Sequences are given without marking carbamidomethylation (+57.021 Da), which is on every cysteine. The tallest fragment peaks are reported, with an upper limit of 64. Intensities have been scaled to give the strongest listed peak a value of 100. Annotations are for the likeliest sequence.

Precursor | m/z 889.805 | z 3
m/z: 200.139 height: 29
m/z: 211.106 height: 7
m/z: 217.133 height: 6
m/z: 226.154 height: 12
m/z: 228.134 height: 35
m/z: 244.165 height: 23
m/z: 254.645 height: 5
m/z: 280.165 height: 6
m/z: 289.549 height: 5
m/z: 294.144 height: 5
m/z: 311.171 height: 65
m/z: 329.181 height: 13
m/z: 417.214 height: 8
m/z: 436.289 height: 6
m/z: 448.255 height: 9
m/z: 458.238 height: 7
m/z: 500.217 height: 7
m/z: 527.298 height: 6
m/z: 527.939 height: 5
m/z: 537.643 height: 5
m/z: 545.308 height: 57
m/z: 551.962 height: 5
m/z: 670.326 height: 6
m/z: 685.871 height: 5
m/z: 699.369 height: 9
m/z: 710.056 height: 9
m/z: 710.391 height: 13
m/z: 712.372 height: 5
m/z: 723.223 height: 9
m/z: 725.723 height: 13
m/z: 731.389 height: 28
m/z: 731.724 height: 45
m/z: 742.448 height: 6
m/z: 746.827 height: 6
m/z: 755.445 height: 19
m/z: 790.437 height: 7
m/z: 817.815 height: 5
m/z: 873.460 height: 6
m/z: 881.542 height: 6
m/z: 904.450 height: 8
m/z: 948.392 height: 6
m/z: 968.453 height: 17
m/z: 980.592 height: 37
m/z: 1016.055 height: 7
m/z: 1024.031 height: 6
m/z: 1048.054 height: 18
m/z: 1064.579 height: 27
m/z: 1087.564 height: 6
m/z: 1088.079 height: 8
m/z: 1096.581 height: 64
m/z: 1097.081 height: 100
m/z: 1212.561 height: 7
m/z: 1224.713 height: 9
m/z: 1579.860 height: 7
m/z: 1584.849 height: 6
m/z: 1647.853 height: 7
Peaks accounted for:
  448.26 y4
  545.31 y5
  755.45 y7
  980.59 y9
  1224.71 y11
  1579.86 y15
  790.44 y15(2+)
  1048.05 y20(2+)
  1096.58 y21(2+)
  228.13 b2
  329.18 b3
  1016.06 y20-CH4SO(2+)
  1064.58 y21-CH4SO(2+)
  211.11 b2-NH3
  311.17 b3-H2O
  458.24 b4-H2O
  200.14 a2
  226.15 internal PK
  436.29 internal PKPL
  500.22 internal PPGTM[Oxidation]
  1097.08 y21(2+)+i
Likeliest peptide: NLTFPPGTM[Oxidation]IGPSNPFPKPLPPGFK
Certainty: 90%
Competing matches: none found
Elemental formula: C127H191N29O32S
Calculated monoisotopic mass: 2666.3931 Da
Intensity explained: 63%
Backbone bonds with an ion: 10 of 24
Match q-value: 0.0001
Taxon: Chaetomium thermophilum
Order not shown by the fragments: N1-L2, P6-I10, G11-N14, P15-F16, P17-K18, P19-L20, P22-K25

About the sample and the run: Species sampled: Thermochaetoides thermophila. Sample conditions: material: purified mitochondrial complex I. The peptides result from digestion with trypsin. Recorded with HCD fragmentation (instrument: Orbitrap Fusion Lumos).